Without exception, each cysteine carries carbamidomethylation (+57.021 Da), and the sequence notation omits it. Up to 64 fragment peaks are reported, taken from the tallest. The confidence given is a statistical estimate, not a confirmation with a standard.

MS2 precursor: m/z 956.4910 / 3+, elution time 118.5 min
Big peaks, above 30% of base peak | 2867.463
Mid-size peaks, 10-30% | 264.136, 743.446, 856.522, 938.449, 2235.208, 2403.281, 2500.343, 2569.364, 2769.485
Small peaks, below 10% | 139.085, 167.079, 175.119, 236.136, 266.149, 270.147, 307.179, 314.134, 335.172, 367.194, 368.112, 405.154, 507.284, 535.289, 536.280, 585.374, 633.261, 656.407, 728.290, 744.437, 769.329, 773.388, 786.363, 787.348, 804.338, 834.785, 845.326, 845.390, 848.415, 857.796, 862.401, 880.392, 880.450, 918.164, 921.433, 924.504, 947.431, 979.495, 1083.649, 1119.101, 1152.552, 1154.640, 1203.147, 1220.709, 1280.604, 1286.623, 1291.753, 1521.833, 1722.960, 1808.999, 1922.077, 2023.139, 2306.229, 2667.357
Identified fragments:
175.12 → y1
585.37 → y5
656.41 → y6
743.45 → y7
856.52 → y8
1083.65 → y10
1220.71 → y11
1291.75 → y12
1521.83 → y14
1809.00 → y17
1922.08 → y18
2023.14 → y19
2235.21 → y21
2306.23 → y22
2403.28 → y23
2500.34 → y24
2667.36 → y25
633.26 → b6
2569.36 → y25-H3PO4
270.15 → b3-H3PO4
367.19 → b4-H3PO4
535.29 → b6-H3PO4
848.42 → b9-H3PO4
2867.46 → precursor
266.15 → internal-PPA
314.13 → internal-PDT
ID: SLS(+79.97)PPAPDTLSSITEAHQVISAPSLIR (confidence 0.60); or S(+79.97)LSPPAPDTLSSITEAHQVISAPSLIR (confidence 0.40)
These differ only in where the modification sits.
Measured neutral mass: 2866.451 Da

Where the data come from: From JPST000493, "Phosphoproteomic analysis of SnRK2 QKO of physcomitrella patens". The sample: organism: Physcomitrella patens. Digestion of the proteins employed trypsin. The mass spectrometer was TripleTOF 5600.